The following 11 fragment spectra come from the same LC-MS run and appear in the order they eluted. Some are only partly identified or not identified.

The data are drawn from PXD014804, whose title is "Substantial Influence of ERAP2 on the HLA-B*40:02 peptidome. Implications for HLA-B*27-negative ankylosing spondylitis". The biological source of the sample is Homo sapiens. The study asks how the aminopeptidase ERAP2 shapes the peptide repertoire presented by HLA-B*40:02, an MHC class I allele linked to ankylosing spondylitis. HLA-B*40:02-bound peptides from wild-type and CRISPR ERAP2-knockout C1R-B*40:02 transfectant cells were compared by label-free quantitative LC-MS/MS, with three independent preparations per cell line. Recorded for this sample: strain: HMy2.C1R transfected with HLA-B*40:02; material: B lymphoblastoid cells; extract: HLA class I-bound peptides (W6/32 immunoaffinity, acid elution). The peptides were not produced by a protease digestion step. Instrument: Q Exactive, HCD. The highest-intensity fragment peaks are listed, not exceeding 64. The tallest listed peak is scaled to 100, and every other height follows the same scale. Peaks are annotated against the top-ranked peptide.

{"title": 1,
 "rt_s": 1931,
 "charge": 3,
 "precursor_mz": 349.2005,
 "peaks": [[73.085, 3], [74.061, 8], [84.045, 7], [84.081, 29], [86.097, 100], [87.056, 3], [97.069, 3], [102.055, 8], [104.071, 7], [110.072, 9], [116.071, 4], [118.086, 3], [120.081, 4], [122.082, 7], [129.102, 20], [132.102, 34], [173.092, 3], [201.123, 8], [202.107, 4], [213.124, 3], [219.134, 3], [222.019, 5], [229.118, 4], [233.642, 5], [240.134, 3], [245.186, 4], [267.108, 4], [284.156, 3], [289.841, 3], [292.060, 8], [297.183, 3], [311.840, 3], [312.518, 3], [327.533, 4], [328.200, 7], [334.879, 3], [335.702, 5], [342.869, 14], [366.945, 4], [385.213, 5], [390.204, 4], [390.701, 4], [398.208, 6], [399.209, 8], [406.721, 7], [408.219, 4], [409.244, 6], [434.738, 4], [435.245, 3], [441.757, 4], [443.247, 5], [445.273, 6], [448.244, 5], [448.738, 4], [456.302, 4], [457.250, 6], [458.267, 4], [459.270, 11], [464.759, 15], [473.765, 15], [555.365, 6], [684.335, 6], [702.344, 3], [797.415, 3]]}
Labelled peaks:
y1 +L 132.10
y2 +I 245.19
y7++ 409.24
y8++ +E 473.77
b2 +VE 229.12
y8-H2O++ 464.76
a2 201.12
immonium E-H2O 84.05
immonium K-NH3 84.08
immonium L/I 86.10
immonium N 87.06
immonium E 102.06
Assignment: VENDKSKIL
Match confidence: high, 90%

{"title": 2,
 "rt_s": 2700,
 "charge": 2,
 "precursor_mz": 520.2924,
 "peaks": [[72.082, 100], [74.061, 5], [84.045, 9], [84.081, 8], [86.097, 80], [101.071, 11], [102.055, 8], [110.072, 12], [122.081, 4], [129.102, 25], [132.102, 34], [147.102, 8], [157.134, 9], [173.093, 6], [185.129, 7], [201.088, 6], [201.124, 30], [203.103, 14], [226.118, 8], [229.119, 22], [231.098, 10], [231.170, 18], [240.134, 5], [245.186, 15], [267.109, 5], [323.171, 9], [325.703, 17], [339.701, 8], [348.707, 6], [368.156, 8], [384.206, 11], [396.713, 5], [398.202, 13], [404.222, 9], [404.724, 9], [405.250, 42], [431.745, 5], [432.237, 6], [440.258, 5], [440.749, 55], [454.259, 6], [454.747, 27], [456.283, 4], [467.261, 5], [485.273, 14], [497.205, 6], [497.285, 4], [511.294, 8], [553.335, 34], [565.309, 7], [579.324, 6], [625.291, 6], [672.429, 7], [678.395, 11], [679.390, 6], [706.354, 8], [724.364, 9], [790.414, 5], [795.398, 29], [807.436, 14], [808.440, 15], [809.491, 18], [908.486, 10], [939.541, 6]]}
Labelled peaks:
y1 +L 132.10
y2 +I 245.19
y6 672.43
y7 +H 809.49
y7++ 405.25
b2 +TE 231.10
b3 +H 368.16
b4 +E 497.21
b5 +K 625.29
b6 +V 724.36
b7 +A 795.40
b7++ 398.20
b8 +I 908.49
b8++ 454.75
b6-H2O 706.35
a1 74.06
a2 203.10
prec-H2O++ 511.29
internal-AI-CO 157.13
internal-AI 185.13
internal-EH 267.11
immonium V 72.08
immonium E-H2O 84.05
immonium K-NH3 84.08
immonium L/I 86.10
immonium E 102.06
immonium H 110.07
Assignment: TEHEKVAIL
Match confidence: very high, 99%
Likely interfering peptide: VEKQPPQVL (2+), giving b2 229.12, y2 231.17, y4 456.28, b4 485.27, y5 553.34, b7 807.44

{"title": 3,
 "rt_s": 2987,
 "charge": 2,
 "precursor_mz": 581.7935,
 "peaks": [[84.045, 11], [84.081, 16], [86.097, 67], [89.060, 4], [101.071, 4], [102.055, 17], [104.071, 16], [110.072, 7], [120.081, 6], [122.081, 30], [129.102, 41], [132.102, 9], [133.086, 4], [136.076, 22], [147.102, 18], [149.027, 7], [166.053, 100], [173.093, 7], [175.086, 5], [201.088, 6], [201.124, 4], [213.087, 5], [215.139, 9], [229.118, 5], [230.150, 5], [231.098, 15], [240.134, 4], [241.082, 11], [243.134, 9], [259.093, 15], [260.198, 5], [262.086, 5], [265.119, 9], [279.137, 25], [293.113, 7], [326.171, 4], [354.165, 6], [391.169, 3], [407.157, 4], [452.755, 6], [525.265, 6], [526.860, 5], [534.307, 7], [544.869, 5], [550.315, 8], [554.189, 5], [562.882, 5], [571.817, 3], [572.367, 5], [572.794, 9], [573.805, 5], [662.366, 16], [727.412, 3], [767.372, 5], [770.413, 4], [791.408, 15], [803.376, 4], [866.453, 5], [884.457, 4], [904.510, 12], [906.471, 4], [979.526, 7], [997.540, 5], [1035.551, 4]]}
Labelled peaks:
y1 +M[+15.9949] 166.05
y2 +I 279.14
y4 +RV 534.31
y5 +Q 662.37
y6 +E 791.41
y7++ +L 452.76
b2 +EE 259.09
b7 884.46
b8 +I 997.54
y2-CH4SO 215.14
y6-CH4SO 727.41
b2-H2O 241.08
b3-H2O 354.17
b6-H2O 767.37
b8-H2O 979.53
a1 102.06
a2 231.10
prec-H2O++ 572.79
internal-EL 243.13
immonium E-H2O 84.05
immonium L/I 86.10
immonium Q 101.07
Assignment: EELEQRVIM[+15.9949]
Match confidence: very high, 99%

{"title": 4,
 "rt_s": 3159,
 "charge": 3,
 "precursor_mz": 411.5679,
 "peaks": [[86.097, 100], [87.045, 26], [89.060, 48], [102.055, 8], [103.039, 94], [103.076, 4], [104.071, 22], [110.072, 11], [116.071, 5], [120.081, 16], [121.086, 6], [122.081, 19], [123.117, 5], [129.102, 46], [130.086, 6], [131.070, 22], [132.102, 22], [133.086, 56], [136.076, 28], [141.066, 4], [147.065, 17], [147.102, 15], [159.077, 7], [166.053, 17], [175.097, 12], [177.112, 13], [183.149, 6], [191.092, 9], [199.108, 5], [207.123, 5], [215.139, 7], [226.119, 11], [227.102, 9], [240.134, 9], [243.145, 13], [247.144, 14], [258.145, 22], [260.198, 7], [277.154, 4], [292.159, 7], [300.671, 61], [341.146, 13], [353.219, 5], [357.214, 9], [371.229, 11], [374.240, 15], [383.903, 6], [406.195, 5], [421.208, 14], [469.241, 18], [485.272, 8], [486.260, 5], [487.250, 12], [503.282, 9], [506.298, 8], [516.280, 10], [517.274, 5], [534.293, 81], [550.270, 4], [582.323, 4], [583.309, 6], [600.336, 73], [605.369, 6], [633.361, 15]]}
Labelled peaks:
y1 +L 132.10
y2 +K 260.20
y3 +N 374.24
y4 +E 503.28
y5 +P 600.34
y5++ 300.67
b2 +KE 258.15
b3 +L 371.23
b4 +Y 534.29
b5 +V 633.36
b8++ +PEN 487.25
y3-NH3 357.21
y4-H2O 485.27
y4-NH3 486.26
y5-H2O 582.32
y5-NH3 583.31
y5-NH3++ 292.16
b2-H2O 240.13
b3-H2O 353.22
b3-H2O++ 177.11
b4-H2O 516.28
a4 506.30
a5 605.37
internal-PE-CO 199.11
internal-PE 227.10
internal-NK 243.15
internal-LY 277.15
internal-PEN 341.15
internal-ELY 406.20
internal-PENK 469.24
immonium L/I 86.10
immonium E 102.06
immonium Y 136.08
Assignment: KELYVPENKL
Match confidence: very high, 99%

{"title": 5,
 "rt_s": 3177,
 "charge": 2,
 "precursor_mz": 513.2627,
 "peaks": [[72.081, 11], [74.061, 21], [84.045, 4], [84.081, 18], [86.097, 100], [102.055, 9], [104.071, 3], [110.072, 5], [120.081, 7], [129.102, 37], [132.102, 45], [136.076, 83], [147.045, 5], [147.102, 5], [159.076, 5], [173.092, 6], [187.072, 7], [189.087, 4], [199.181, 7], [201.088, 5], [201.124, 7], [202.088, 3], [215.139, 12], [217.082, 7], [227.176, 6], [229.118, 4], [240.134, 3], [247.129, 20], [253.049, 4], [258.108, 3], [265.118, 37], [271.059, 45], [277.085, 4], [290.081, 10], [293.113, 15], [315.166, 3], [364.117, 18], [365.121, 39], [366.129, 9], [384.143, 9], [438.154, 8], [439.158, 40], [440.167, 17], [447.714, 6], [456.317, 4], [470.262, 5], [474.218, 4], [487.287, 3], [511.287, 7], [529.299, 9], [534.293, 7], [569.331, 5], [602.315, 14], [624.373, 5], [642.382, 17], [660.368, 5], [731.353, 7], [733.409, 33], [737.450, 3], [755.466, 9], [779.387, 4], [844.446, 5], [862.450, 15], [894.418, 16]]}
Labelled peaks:
y1 +L 132.10
y2 +D 247.13
y7 733.41
y8 +E 862.45
b2 +YE 293.11
b4 +KL 534.29
b7 +GST 779.39
b8 +D 894.42
b8++ 447.71
y2-H2O 229.12
y5-H2O 474.22
y8-H2O 844.45
a2 265.12
internal-ST 189.09
internal-TD 217.08
immonium T 74.06
immonium E-H2O 84.05
immonium K-NH3 84.08
immonium L/I 86.10
immonium E 102.06
immonium Y 136.08
Assignment: YEKLGSTDL
Match confidence: very high, 99%

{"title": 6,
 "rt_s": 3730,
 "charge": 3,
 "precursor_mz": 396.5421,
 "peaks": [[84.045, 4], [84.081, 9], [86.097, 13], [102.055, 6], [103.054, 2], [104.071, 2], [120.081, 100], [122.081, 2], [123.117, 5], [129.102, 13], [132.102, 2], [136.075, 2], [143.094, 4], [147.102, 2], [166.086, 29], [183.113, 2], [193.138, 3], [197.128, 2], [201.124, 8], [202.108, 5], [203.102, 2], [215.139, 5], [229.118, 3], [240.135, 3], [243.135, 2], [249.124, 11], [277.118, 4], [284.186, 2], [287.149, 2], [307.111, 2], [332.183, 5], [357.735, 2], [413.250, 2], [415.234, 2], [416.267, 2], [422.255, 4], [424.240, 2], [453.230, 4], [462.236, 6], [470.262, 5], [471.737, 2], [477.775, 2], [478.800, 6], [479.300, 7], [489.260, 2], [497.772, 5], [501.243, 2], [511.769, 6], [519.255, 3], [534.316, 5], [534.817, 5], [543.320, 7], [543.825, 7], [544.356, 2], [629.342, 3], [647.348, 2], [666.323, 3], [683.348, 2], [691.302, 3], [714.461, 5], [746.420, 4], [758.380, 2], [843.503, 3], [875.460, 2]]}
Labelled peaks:
y1 +F 166.09
b2 +FE 277.12
b4 +KN 519.26
b5 +F 666.32
b7++ +KE 462.24
b8++ +V 511.77
b4-H2O 501.24
b7-H2O++ 453.23
a2 249.12
internal-EV-CO 201.12
internal-EV 229.12
immonium E-H2O 84.05
immonium K-NH3 84.08
immonium E 102.06
immonium F 120.08
Assignment: FEKNFKEVF
Match confidence: very high, 99%

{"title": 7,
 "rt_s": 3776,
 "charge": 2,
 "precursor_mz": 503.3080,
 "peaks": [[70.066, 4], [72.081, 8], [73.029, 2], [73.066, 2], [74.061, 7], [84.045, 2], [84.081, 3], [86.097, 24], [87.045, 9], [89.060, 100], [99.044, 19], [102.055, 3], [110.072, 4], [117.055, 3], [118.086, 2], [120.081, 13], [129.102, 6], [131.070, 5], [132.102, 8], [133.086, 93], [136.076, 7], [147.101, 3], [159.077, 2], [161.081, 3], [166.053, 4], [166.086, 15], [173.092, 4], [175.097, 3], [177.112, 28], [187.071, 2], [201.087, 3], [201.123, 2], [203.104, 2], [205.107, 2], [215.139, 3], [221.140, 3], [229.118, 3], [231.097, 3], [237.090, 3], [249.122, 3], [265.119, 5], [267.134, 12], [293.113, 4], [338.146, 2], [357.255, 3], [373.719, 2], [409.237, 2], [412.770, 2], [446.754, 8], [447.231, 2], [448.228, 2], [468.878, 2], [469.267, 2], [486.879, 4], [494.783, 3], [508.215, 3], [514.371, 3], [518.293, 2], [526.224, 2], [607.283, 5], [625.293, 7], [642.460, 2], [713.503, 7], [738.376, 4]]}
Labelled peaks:
y1 +L 132.10
y4 +LRL 514.37
y5 +K 642.46
y6 +A 713.50
y6++ 357.26
b2 +YE 293.11
y7-H2O++ 412.77
a2 265.12
immonium E-H2O 84.05
immonium K-NH3 84.08
immonium L/I 86.10
immonium E 102.06
immonium Y 136.08
Assignment: YEAKLRLL
Match confidence: high, 90%

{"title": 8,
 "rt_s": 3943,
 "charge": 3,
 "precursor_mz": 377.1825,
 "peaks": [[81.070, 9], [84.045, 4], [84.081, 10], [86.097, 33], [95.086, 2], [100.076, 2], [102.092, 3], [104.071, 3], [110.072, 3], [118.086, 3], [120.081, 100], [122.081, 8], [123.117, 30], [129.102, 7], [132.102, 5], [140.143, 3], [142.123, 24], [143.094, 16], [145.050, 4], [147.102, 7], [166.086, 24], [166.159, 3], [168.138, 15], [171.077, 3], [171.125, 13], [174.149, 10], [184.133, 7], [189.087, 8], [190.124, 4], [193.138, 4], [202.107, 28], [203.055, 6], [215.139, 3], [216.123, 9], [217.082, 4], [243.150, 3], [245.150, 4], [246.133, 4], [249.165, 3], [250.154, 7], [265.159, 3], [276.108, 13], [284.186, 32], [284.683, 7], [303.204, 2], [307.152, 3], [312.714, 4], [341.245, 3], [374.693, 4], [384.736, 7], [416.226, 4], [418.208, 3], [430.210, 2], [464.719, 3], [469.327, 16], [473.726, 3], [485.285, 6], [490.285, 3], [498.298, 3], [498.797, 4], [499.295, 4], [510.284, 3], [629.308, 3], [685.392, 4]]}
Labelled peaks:
y1 +F 166.09
b2 +SE 217.08
b5 +KHF 629.31
b7-H2O++ 430.21
b8-H2O++ 473.73
a2 189.09
immonium E-H2O 84.05
immonium K-NH3 84.08
immonium H 110.07
immonium F 120.08
Assignment: SEKHFFTSF
Match confidence: moderate, 75%

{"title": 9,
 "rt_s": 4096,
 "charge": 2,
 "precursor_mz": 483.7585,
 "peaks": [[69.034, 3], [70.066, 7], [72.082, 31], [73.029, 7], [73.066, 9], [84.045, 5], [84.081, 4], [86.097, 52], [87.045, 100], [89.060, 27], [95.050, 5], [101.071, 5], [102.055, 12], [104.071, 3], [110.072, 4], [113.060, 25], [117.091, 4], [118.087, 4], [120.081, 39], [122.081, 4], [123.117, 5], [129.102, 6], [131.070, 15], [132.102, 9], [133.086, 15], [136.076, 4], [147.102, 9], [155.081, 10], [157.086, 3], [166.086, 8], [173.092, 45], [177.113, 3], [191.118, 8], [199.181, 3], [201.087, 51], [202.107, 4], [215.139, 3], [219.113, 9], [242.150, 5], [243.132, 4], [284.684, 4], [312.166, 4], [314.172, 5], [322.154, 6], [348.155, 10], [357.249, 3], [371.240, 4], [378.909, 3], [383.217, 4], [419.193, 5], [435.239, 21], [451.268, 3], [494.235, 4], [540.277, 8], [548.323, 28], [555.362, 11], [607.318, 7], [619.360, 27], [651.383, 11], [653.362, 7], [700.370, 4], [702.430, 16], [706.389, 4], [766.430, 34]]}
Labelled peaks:
y2 +RM[+15.9949] 322.15
y3 +L 435.24
y4 +I 548.32
y5 +A 619.36
y6 +F 766.43
b2 +AE 201.09
b3 +F 348.16
b4 +A 419.19
y3-CH4SO 371.24
y5-CH4SO 555.36
y6-CH4SO 702.43
a2 173.09
immonium E-H2O 84.05
immonium L/I 86.10
immonium E 102.06
immonium F 120.08
Assignment: AEFAILRM[+15.9949]
Match confidence: very high, 99%

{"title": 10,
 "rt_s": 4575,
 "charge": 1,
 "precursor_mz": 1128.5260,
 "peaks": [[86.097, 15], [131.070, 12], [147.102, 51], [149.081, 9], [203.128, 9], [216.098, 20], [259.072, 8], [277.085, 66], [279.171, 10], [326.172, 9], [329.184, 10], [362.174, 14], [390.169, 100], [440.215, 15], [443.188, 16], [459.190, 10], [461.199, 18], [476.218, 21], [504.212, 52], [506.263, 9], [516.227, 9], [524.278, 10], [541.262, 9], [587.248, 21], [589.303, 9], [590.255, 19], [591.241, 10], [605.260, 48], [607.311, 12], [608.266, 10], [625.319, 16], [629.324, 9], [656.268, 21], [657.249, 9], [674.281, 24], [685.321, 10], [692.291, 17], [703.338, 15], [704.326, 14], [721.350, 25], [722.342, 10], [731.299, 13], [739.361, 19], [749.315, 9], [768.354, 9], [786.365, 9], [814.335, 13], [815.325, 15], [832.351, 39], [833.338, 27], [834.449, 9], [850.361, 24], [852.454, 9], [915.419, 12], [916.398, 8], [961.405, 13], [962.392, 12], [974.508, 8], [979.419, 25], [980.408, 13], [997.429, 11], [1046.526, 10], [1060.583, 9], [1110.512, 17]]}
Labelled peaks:
y2 +FL 279.17
y6 625.32
y7 +N 739.36
y8 +I 852.45
b2 +M[+15.9949]E 277.09
b3 +I 390.17
b4 +N 504.21
b5 +T 605.26
b6 +S 692.29
b7 +G 749.32
b8 +T 850.36
b9 +F 997.43
y5-H2O 506.26
y6-H2O 607.31
y7-H2O 721.35
y7-NH3 722.34
b3-CH4SO 326.17
b4-CH4SO 440.22
b5-CH4SO 541.26
b5-H2O 587.25
b6-H2O 674.28
b7-H2O 731.30
b8-CH4SO 786.37
b8-H2O 832.35
b8-NH3 833.34
b9-H2O 979.42
b9-NH3 980.41
a3 362.17
a4 476.22
prec-H2O 1110.51
internal-NT 216.10
internal-INT 329.18
immonium L/I 86.10
Assignment: M[+15.9949]EINTSGTFL
Match confidence: very high, 99%

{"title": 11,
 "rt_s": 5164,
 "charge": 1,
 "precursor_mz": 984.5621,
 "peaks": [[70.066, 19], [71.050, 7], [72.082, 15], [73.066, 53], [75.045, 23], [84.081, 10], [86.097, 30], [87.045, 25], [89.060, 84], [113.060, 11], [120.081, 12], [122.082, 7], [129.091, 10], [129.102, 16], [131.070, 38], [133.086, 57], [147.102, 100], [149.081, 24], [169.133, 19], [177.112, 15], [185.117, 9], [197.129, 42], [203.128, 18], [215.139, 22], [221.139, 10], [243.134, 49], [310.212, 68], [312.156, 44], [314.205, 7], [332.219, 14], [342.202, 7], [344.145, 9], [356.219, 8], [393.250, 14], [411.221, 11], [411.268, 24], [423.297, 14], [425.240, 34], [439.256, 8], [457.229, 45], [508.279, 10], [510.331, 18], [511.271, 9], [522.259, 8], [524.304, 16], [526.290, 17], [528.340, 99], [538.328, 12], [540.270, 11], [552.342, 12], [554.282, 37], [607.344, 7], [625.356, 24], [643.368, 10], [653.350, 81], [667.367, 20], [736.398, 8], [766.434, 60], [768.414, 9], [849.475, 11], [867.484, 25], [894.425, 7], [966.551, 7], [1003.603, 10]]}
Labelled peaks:
y3 +LTV 332.22
y5 +PV 528.34
y6 +D 643.37
b2 +IE 243.13
b3 +V 342.20
b4 +D 457.23
b5 +P 554.28
b6 +V 653.35
b7 +L 766.43
b8 +T 867.48
y5-H2O 510.33
y6-H2O 625.36
b8-H2O 849.48
a2 215.14
a3 314.21
a5 526.29
prec-H2O 966.55
internal-PVL 310.21
internal-VDP 312.16
internal-EVD 344.15
internal-VDPV 411.22
internal-DPVL 425.24
immonium P 70.07
immonium V 72.08
immonium L/I 86.10
Assignment: IEVDPVLTV
Match confidence: very high, 99%